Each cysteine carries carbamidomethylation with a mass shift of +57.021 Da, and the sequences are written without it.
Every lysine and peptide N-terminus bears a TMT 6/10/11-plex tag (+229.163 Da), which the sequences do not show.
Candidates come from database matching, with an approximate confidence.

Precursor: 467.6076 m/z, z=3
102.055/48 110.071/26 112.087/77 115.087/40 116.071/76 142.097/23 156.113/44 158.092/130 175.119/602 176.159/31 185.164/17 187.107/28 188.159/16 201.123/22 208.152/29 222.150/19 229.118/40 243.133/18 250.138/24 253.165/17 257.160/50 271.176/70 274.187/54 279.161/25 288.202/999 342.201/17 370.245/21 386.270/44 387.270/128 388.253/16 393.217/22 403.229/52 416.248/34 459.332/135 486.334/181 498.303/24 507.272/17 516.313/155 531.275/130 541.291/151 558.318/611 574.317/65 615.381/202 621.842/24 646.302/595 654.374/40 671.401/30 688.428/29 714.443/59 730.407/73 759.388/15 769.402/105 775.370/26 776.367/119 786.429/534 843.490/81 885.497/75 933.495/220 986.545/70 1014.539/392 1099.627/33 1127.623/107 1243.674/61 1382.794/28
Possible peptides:
1. RGDLDVELVR [0.99]
Chemical formula: C57[13C]4H106N17[15N]O19
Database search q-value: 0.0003
Organism: Nematostella vectensis
Peak annotations:
102.055/48[immonium E] 110.071/26[unassigned] 112.087/77[immonium R-NH3] 115.087/40[unassigned] 116.071/76[unassigned] 142.097/23[unassigned] 156.113/44[unassigned] 158.092/130[y1-NH3] 175.119/602[y1] 176.159/31[unassigned] 185.164/17[unassigned] 187.107/28[unassigned] 188.159/16[unassigned] 201.123/22[int DL-CO] 208.152/29[unassigned] 222.150/19[b2++] 229.118/40[int DL] 243.133/18[int EL] 250.138/24[unassigned] 253.165/17[unassigned] 257.160/50[y2-NH3] 271.176/70[unassigned] 274.187/54[y2] 279.161/25[unassigned] 288.202/999[unassigned] 342.201/17[int VEL] 370.245/21[y3-NH3] 386.270/44[b1] 387.270/128[y3] 388.253/16[unassigned] 393.217/22[unassigned] 403.229/52[unassigned] 416.248/34[unassigned] 459.332/135[unassigned] 486.334/181[unassigned] 498.303/24[y4-H2O] 507.272/17[unassigned] 516.313/155[y4] 531.275/130[unassigned] 541.291/151[b3-NH3] 558.318/611[b3] 574.317/65[unassigned] 615.381/202[y5] 621.842/24[unassigned] 646.302/595[unassigned] 654.374/40[b4-NH3] 671.401/30[b4] 688.428/29[unassigned] 714.443/59[unassigned] 730.407/73[y6] 759.388/15[unassigned] 769.402/105[b5-NH3] 775.370/26[unassigned] 776.367/119[unassigned] 786.429/534[b5] 843.490/81[y7] 885.497/75[b6] 933.495/220[unassigned] 986.545/70[a7] 1014.539/392[b7] 1099.627/33[a8] 1127.623/107[b8] 1243.674/61[unassigned] 1382.794/28[unassigned]

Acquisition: Origin (species): Nematostella vectensis. Experimental condition: material: decellularized mesoglea (extracellular matrix). The protein sample was treated with trypsin for digestion. Run on Q Exactive.